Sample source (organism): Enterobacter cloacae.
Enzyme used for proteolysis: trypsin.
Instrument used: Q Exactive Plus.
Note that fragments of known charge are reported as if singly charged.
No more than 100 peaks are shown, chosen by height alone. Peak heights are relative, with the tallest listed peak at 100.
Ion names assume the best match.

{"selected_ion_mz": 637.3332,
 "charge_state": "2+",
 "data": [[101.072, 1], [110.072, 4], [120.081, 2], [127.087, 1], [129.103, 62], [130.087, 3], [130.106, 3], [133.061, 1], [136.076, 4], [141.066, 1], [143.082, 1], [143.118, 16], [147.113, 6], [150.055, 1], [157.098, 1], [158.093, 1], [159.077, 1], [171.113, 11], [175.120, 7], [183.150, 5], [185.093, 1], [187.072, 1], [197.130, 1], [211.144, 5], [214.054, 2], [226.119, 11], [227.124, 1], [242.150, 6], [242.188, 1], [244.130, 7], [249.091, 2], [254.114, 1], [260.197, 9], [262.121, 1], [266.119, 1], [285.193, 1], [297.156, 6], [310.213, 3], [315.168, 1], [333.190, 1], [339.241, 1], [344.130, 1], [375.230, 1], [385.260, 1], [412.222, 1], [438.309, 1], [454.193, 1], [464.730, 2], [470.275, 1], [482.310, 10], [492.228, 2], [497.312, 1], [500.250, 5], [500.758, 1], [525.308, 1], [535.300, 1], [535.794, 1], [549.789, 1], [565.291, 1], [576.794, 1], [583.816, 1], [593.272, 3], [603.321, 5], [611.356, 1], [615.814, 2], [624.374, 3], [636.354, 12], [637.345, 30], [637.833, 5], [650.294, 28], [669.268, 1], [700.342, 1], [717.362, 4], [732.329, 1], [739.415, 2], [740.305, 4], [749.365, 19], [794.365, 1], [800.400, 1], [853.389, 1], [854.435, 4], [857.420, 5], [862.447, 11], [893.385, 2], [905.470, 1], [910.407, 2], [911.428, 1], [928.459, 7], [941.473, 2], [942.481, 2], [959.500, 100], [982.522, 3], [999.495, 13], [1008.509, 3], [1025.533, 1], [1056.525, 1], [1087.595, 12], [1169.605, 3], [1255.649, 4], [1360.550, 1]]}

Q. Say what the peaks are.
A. 129.10 [int VG-CO]; 130.11 [int VG-CO M+1]; 157.10 [int VG]; 158.09 [y1-NH3]; 159.08 [a2]; 175.12 [y1]; 183.15 [int PL-CO]; 187.07 [b2]; 211.14 [int PL]; 244.13 [int DK]; 297.16 [b3-H2O]; 310.21 [int PLV]; 315.17 [b3]; 339.24 [int KPL]; 412.22 [b4]; 438.31 [int KPLV]; 492.23 [y4]; 497.31 [a5]; 525.31 [b5]; 535.30 [y10-H2O++]; 535.79 [y10-NH3++]; 593.27 [y5]; 624.37 [b6]; 650.29 [y6]; 732.33 [y7-NH3]; 749.37 [y7]; 862.45 [y8]; 942.48 [y9-NH3]; 959.50 [y9]; 1087.60 [y10]

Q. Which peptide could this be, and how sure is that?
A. ADKPLVGTGMER, secure

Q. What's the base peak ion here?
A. You are looking at y9 at m/z 959.500, which corresponds to the last 9 residues (PLVGTGMER), charge 1+.

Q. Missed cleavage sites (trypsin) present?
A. It has none.

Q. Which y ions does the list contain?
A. y1, y4, y5, y6, y7, y8, y9 and y10.